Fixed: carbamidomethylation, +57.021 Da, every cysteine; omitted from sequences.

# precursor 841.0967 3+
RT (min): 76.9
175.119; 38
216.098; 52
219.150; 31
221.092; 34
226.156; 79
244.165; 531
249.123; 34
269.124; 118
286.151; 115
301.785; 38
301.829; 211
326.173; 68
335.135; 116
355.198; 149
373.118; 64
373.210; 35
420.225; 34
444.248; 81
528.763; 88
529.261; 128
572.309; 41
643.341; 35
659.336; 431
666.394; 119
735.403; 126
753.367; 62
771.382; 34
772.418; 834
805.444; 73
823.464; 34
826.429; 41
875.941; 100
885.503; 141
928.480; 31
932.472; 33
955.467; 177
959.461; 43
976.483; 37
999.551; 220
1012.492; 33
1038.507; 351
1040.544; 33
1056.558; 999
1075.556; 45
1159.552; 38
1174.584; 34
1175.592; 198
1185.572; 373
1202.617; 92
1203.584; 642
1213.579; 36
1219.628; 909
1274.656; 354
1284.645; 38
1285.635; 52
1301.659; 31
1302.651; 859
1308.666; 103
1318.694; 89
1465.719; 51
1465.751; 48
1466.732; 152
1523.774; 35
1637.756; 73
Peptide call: ERPGLLCETFVYGNILSQAEPK
Confidence in the match: 99%
Mods: only the fixed ones
Formula: C112H177N29O35S
Error: +0.0 ppm
Intensity explained: 84%
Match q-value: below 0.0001
Measured neutral mass: 2520.268 Da
Residues the ladder does not order: E1-R2, P3-L6, P21-K22
Ion assignments:
y2 244.165
y3 373.210
y4 444.248
y5 572.309
y6 659.336
y7 772.418
y8 885.503
y9 999.551
y10 1056.558
y11 1219.628
y12 1318.694
y13 1465.751
b2 286.151
b6 666.394
b7 826.429
b8 955.467
b9²⁺ 528.763
b10 1203.584
b11 1302.651
b12 1465.719
y2-H2O 226.156
y3-H2O 355.198
y11-NH3 1202.617
y12-NH3 1301.659
y17-NH3²⁺ 976.483
b2-NH3 269.124
b9-H2O 1038.507
b10-H2O 1185.572
b11-H2O 1284.645
b11-NH3 1285.635
b13-NH3²⁺ 753.367
a10 1175.592
a11 1274.656
SQ internal 216.098
YG internal 221.092
TF internal 249.123
YGN internal 335.135

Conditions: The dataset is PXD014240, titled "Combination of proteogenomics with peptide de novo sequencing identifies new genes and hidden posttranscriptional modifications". The material is from Sordaria macrospora. Proteolysis was carried out with trypsin.